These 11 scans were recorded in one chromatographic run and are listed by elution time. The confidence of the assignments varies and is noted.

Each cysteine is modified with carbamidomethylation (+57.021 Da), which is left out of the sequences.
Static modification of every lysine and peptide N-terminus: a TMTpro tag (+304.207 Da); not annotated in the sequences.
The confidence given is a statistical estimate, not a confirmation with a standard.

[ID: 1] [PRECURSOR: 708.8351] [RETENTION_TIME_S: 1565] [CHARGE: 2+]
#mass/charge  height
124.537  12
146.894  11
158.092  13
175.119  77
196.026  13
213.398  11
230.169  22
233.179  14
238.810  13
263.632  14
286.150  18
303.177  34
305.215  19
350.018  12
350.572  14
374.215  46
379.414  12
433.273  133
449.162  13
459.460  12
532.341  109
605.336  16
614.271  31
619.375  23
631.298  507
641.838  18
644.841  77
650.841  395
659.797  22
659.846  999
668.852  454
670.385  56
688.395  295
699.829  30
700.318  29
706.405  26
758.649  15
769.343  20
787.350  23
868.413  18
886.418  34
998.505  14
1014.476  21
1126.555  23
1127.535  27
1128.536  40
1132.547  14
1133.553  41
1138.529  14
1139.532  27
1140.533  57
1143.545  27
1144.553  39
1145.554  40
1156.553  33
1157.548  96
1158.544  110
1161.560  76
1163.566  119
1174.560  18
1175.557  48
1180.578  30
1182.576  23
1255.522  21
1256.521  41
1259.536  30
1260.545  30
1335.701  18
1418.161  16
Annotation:
175.119 → y1+ +R
303.177 → y2+ +Q
374.215 → y3+ +A
631.298 → y5+ +PC
433.273 → b1+ +Q
532.341 → b2+ +V
619.375 → b3+ +S
158.092 → y1-NH3+
286.150 → y2-NH3+
614.271 → y5-NH3+
787.350 → y7-H3PO4+
886.418 → y8-H3PO4+
688.395 → b4-H3PO4+
769.343 → b4-NH3+
659.846 → parent-H3PO4++
699.829 → parent-H2O++
700.318 → parent-NH3++
305.215 → cleaved tag
Likeliest peptide: QVSS[Phospho]PCAQR - confident, 99%

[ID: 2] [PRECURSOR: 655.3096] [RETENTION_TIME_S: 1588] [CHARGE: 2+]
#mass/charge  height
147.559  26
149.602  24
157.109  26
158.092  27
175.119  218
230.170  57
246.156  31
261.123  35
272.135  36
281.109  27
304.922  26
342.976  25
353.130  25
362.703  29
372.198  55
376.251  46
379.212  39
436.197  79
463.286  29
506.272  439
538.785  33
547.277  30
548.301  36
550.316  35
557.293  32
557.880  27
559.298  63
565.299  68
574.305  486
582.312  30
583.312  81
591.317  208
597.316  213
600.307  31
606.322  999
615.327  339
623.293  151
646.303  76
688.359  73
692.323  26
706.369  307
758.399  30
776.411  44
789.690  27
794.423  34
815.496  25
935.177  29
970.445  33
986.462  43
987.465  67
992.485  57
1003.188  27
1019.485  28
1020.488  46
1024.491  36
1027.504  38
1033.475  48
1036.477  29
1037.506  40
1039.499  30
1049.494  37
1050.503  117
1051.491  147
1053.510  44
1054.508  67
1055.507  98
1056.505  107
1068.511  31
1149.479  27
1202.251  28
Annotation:
175.119 → y1+ +R
246.156 → y2+ +A
506.272 → y4+ +PY
376.251 → b1+ +A
463.286 → b2+ +S
550.316 → b3+ +S
157.109 → y1-H2O+
158.092 → y1-NH3+
706.369 → b5-H3PO4+
606.322 → parent-H3PO4++
646.303 → parent-H2O++
Likeliest peptide: ASSSS[Phospho]PYAR - probable, 85%; alternatively ASSS[Phospho]SPYAR - unlikely, 10%
The peaks do not settle the modification site.

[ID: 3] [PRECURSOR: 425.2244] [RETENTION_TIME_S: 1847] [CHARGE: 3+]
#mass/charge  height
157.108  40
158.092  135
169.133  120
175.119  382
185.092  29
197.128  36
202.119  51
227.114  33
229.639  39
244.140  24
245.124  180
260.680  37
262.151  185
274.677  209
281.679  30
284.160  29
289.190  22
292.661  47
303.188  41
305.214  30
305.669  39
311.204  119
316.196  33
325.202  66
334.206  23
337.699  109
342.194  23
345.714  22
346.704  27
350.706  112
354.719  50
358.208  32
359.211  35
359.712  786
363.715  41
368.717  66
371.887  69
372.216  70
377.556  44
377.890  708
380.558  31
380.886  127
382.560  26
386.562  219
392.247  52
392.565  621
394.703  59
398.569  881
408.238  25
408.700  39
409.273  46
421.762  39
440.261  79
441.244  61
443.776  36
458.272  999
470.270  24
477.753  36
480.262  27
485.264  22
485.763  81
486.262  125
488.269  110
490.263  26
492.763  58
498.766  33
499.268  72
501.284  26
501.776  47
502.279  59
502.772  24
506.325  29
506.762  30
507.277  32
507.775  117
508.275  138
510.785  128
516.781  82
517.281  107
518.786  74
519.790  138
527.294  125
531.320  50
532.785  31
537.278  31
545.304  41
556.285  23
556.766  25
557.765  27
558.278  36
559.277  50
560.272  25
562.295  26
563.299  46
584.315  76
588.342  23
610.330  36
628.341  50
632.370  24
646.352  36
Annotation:
175.119 → y1+ +R
262.151 → y2+ +S
458.272 → y4+ +PV
229.639 → y4++
392.247 → b1+ +S
274.677 → b2++ +R
325.202 → b3++ +T
408.700 → b4++ +S[Phospho]
506.762 → b6++ +PV
157.108 → y1-H2O+
158.092 → y1-NH3+
244.140 → y2-H2O+
245.124 → y2-NH3+
440.261 → y4-H2O+
441.244 → y4-NH3+
527.294 → y5-H3PO4+
628.341 → y6-H3PO4+
531.320 → b2-NH3+
632.370 → b3-NH3+
316.196 → b3-H2O++
359.712 → b4-H3PO4++
408.238 → b5-H3PO4++
501.284 → b7-H3PO4++
392.565 → parent-H3PO4+++
169.133 → internal PV-CO
197.128 → internal PV
284.160 → internal PVS
305.214 → cleaved tag
Likeliest peptide: SRTS[Phospho]PVSR - probable, 95%

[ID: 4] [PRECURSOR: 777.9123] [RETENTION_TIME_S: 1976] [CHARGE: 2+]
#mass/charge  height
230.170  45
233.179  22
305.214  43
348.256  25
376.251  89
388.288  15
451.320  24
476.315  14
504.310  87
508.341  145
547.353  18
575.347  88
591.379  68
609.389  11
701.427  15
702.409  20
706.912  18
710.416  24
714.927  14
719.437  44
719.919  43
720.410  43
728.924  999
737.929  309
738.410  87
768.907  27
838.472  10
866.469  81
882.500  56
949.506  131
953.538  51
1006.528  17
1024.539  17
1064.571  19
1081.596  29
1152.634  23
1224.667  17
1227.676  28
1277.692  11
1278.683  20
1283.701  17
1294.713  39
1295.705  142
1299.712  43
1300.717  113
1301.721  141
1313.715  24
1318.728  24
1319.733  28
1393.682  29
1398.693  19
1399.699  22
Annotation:
451.320 → y1+ +K
508.341 → y2+ +G
376.251 → b1+ +A
504.310 → b2+ +Q
575.347 → b3+ +A
738.410 → b4+ +Y
866.469 → b5+ +Q
591.379 → y3-H3PO4+
719.437 → y4-H3PO4+
882.500 → y5-H3PO4+
953.538 → y6-H3PO4+
1081.596 → y7-H3PO4+
949.506 → b6-H3PO4+
1006.528 → b7-H3PO4+
348.256 → a1+
476.315 → a2+
547.353 → a3+
710.416 → a4+
838.472 → a5+
728.924 → parent-H3PO4++
768.907 → parent-H2O++
305.214 → cleaved tag
Likeliest peptide: AQAYQT[Phospho]GK - confident, 99%

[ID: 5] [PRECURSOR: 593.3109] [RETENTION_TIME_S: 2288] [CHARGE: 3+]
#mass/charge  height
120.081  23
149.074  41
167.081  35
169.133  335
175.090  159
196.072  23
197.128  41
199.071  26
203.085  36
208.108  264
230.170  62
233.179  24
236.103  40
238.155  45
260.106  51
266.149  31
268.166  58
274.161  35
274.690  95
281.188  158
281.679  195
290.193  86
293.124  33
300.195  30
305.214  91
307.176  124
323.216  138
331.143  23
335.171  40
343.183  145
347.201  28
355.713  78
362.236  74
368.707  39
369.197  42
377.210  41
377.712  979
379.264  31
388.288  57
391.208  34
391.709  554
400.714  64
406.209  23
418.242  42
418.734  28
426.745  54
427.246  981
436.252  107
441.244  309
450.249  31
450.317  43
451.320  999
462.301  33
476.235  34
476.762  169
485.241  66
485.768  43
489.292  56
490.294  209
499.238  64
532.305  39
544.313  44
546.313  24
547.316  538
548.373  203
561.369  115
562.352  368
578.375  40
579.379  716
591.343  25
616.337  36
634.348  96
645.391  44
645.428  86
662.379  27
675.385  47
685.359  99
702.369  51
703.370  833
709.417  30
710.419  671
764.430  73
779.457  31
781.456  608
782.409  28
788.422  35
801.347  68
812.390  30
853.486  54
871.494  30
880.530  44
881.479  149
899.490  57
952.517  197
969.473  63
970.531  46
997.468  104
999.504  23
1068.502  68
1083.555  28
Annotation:
451.320 → y1+ +K
579.379 → y2+ +Q
290.193 → y2++
710.419 → y3+ +M
355.713 → y3++
781.456 → y4+ +A
880.530 → y5+ +V
489.292 → y6++ +P
362.236 → b1+ +G
490.294 → b2+ +Q
547.316 → b3+ +G
634.348 → b4+ +S
801.347 → b5+ +S[Phospho]
997.468 → b7+ +PV
1068.502 → b8+ +A
561.369 → y2-H2O+
562.352 → y2-NH3+
281.679 → y2-NH3++
347.201 → y3-NH3++
764.430 → y4-NH3+
616.337 → b4-H2O+
703.370 → b5-H3PO4+
899.490 → b7-H3PO4+
970.531 → b8-H3PO4+
462.301 → a2+
969.473 → a7+
169.133 → internal PV-CO
175.090 → internal AM-CO
197.128 → internal PV
203.085 → internal AM
260.106 → internal MQ
268.166 → internal PVA
331.143 → internal AMQ
305.214 → cleaved tag
Likeliest peptide: GQGSS[Phospho]PVAMQK - confident, 98%

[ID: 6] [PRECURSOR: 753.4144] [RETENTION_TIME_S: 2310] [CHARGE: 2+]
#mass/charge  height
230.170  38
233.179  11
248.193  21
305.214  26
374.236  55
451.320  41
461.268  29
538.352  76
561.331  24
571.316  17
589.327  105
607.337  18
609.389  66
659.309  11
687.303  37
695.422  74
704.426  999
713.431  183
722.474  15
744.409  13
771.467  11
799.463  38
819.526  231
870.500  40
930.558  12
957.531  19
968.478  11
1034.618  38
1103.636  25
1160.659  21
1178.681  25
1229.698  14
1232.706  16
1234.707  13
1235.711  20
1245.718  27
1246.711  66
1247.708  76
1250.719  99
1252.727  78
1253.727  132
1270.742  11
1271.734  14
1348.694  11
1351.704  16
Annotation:
451.320 → y1+ +K
538.352 → y2+ +S
609.389 → y3+ +A
722.474 → y4+ +L
819.526 → y5+ +P
1034.618 → y7+ +SQ
687.303 → b3+ +S[Phospho]SQ
968.478 → b6+ +PLA
930.558 → y6-NH3+
461.268 → b2-H3PO4+
589.327 → b3-H3PO4+
799.463 → b5-H3PO4+
870.500 → b6-H3PO4+
957.531 → b7-H3PO4+
659.309 → a3+
704.426 → parent-H3PO4++
744.409 → parent-H2O++
305.214 → cleaved tag
Likeliest peptide: S[Phospho]SQPLASK - confident, 98%

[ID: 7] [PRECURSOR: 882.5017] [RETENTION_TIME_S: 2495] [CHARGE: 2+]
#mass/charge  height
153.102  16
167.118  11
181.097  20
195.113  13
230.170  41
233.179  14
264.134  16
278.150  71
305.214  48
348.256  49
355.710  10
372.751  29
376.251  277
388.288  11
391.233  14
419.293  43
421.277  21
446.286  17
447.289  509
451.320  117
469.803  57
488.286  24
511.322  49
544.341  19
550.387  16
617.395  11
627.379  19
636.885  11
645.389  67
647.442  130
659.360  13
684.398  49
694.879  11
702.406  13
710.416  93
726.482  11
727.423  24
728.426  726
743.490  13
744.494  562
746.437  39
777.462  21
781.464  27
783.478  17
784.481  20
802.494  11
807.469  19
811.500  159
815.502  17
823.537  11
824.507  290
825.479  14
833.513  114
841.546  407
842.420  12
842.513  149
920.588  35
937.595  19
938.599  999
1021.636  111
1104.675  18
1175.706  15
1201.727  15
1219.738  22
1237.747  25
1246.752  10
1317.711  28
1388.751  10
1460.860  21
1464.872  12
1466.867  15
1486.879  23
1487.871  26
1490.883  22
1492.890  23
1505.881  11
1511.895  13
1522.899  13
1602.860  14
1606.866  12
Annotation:
451.320 → y1+ +K
550.387 → y2+ +V
647.442 → y3+ +P
744.494 → y4+ +P
841.546 → y5+ +P
421.277 → y5++
938.599 → y6+ +P
469.803 → y6++
1317.711 → y9+ +PTT[Phospho]
659.360 → y9++
1388.751 → y10+ +A
694.879 → y10++
376.251 → b1+ +A
447.289 → b2+ +A
544.341 → b3+ +P
645.389 → b4+ +T
726.482 → y4-H2O+
1021.636 → y7-H3PO4+
511.322 → y7-H3PO4++
1219.738 → y9-H3PO4+
627.379 → b4-H2O+
728.426 → b5-H3PO4+
825.479 → b6-H3PO4+
348.256 → a1+
419.293 → a2+
617.395 → a4+
833.513 → parent-H3PO4++
167.118 → internal PP-CO
195.113 → internal PP
391.233 → internal PPPV
488.286 → internal PPPPV
305.214 → cleaved tag
Likeliest peptide: AAPTT[Phospho]PPPPVK - confident, 99%

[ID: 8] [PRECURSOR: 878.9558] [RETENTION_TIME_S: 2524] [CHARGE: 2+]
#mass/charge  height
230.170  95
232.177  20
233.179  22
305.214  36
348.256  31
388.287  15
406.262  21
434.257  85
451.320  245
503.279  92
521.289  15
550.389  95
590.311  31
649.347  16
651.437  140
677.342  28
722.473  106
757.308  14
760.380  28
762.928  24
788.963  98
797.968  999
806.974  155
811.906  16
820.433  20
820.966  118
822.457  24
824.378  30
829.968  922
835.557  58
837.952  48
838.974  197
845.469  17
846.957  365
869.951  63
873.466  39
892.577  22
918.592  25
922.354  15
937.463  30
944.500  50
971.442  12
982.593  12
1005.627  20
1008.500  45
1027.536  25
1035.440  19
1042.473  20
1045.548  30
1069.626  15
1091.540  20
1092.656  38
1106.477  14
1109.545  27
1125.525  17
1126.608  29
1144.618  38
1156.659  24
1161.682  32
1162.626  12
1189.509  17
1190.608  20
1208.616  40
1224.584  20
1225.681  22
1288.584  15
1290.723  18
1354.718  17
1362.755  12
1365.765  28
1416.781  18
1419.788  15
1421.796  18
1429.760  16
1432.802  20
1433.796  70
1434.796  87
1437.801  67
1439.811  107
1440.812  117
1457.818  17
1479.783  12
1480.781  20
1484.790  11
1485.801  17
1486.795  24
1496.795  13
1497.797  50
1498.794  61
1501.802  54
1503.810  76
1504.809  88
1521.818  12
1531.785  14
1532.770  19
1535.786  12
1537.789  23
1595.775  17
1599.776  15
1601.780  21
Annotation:
451.320 → y1+ +K
550.389 → y2+ +V
651.437 → y3+ +T
722.473 → y4+ +A
835.557 → y5+ +L
982.593 → y6+ +M[Oxidation]
1069.626 → y7+ +S
1156.659 → y8+ +S
434.257 → b1+ +E
922.354 → b5+
1035.440 → b6+ +L
1106.477 → b7+ +A
918.592 → y6-CH4SO+
1005.627 → y7-CH4SO+
1092.656 → y8-CH4SO+
1225.681 → y9-H3PO4+
503.279 → b2-H3PO4+
590.311 → b3-H3PO4+
677.342 → b4-H3PO4+
757.308 → b4-H2O+
824.378 → b5-H3PO4+
937.463 → b6-H3PO4+
971.442 → b6-CH4SO+
1008.500 → b7-H3PO4+
1042.473 → b7-CH4SO+
1109.545 → b8-H3PO4+
1189.509 → b8-H2O+
1208.616 → b9-H3PO4+
1288.584 → b9-H2O+
406.262 → a1+
829.968 → parent-H3PO4++
846.957 → parent-CH4SO++
869.951 → parent-H2O++
305.214 → cleaved tag
Likeliest peptide: ES[Phospho]SSM[Oxidation]LATVK - possible, 60%; alternatively ESS[Phospho]SM[Oxidation]LATVK - unlikely, 35%
The peaks do not settle the modification site.

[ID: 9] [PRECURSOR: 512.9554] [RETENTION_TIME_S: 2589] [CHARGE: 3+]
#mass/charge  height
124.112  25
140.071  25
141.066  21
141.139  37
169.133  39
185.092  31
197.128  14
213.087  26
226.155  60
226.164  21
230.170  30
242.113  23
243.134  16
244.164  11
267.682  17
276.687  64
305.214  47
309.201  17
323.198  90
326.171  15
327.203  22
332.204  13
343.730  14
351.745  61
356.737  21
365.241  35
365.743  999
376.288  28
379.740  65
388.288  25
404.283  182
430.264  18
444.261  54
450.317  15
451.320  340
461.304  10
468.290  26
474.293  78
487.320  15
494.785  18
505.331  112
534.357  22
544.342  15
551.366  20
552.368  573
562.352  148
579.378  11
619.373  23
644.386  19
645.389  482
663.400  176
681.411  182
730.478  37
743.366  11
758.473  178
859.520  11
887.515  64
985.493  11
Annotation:
451.320 → y1+ +K
226.164 → y1++
552.368 → y2+ +T
276.687 → y2++
681.411 → y3+ +E
404.283 → b1+ +V
505.331 → b2+ +T
562.352 → b3+ +G
743.366 → b4+ +T[Phospho]
985.493 → b6+ +LE
267.682 → y2-H2O++
663.400 → y3-H2O+
332.204 → y3-H2O++
487.320 → b2-H2O+
544.342 → b3-H2O+
645.389 → b4-H3PO4+
758.473 → b5-H3PO4+
887.515 → b6-H3PO4+
376.288 → a1+
534.357 → a3+
243.134 → internal LE
305.214 → cleaved tag
Likeliest peptide: VTGT[Phospho]LETK - confident, 98%

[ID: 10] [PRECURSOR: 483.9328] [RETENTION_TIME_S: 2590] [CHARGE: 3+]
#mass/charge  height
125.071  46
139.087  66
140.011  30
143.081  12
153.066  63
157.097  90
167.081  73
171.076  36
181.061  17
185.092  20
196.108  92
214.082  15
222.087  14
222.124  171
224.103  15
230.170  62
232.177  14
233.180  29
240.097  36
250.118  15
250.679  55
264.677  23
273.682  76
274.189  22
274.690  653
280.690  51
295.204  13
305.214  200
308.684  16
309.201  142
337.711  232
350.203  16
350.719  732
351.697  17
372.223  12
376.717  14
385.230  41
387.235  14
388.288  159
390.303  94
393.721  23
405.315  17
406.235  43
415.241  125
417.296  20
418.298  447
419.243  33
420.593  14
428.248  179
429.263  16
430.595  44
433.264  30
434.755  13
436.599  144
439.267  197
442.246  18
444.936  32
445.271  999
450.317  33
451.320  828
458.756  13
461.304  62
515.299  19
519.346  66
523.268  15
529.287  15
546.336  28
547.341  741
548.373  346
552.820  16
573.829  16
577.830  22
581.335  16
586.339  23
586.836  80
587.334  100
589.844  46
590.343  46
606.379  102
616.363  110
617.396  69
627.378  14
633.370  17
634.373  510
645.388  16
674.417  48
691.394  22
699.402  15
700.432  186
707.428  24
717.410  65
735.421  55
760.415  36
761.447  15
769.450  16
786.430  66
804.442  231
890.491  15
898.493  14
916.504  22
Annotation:
451.320 → y1+ +K
548.373 → y2+ +P
274.690 → y2++
418.298 → b1+ +L
547.341 → b2+ +E
634.373 → b3+ +S
735.421 → b4+ +T
617.396 → y3-H3PO4+
309.201 → y3-H3PO4++
616.363 → b3-H2O+
717.410 → b4-H2O+
804.442 → b5-H3PO4+
390.303 → a1+
519.346 → a2+
606.379 → a3+
707.428 → a4+
305.214 → cleaved tag
Likeliest peptide: LESTS[Phospho]PK - likely, 80%; alternatively IESTS[Phospho]PK - unlikely, 20%
I/L variants: identical fragment masses.

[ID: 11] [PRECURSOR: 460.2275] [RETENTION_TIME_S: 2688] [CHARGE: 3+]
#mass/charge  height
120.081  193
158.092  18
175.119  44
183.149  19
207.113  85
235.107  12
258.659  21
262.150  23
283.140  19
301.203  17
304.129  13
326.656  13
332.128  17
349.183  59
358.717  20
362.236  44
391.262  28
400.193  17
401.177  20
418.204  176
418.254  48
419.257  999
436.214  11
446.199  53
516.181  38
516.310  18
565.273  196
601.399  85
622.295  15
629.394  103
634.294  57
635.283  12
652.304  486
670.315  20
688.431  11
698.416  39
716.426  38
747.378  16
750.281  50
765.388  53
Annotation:
175.119 → y1+ +R
262.150 → y2+ +S
349.183 → y3+ +S
516.181 → y4+ +S[Phospho]
332.128 → y5++ +F
750.281 → y6+ +S
362.236 → b1+ +G
419.257 → b2+ +G
516.310 → b3+ +P
629.394 → b4+ +I
716.426 → b5+ +S
158.092 → y1-NH3+
418.204 → y4-H3PO4+
565.273 → y5-H3PO4+
283.140 → y5-H3PO4++
652.304 → y6-H3PO4+
326.656 → y6-H3PO4++
765.388 → y7-H3PO4+
698.416 → b5-H2O+
391.262 → a2+
601.399 → a4+
688.431 → a5+
207.113 → internal SF-CO
235.107 → internal SF
120.081 → imm F
Likeliest peptide: GGPISFS[Phospho]SSR - probable, 95%

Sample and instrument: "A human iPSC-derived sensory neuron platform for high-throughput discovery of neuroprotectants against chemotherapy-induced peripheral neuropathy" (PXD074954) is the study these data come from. The sample comes from Homo sapiens. Experimental condition: run type: fraction series; extract: Fe-NTA phosphopeptide enrichment; fraction: 22. The protease used was trypsin. Spectra from Orbitrap Ascend, fragmentation method HCD.